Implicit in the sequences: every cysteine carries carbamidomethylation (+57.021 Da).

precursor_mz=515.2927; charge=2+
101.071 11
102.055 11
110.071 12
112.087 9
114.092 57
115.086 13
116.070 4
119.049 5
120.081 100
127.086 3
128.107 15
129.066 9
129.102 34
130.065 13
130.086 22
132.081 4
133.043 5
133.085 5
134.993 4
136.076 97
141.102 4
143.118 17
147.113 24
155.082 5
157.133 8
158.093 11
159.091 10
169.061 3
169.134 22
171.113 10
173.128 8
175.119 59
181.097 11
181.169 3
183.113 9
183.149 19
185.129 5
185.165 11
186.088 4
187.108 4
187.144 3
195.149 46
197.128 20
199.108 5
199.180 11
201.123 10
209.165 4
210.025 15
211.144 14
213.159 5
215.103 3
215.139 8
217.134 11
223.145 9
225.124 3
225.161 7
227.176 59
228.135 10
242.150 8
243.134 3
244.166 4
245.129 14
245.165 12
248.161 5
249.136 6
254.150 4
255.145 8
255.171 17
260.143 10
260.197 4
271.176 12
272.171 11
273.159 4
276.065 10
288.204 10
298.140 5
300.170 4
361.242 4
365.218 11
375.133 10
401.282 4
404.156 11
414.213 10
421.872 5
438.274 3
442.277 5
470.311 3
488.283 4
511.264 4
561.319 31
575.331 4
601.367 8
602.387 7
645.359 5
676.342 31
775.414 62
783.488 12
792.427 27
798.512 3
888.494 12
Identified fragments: y1 = 175.12, y2 = 288.20, y4 = 561.32, y5 = 676.34, y6 = 775.41, y7 = 888.49, b2 = 255.17, y1-NH3 = 158.09, y2-NH3 = 271.18, a1 = 114.09, a2 = 227.18, VDC internal = 375.13, imm R-NH3 = 112.09, imm C(cam) = 133.04
Putative peptide: [Acetyl]-VLVDCILR
How sure: 99%
Modifications: acetylation on the N-terminus
Calculated monoisotopic mass: 1028.5689 Da
Matched intensity: 28%
From protein: Tektin-4 (TEKT4, Q8WW24)
Protein positions: 268-275
Observed mass: 1028.571 Da

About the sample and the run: Species of origin: Homo sapiens. Sample details: material: ejaculated spermatozoa. Protein cleavage by trypsin. Ion dissociation was performed by HCD.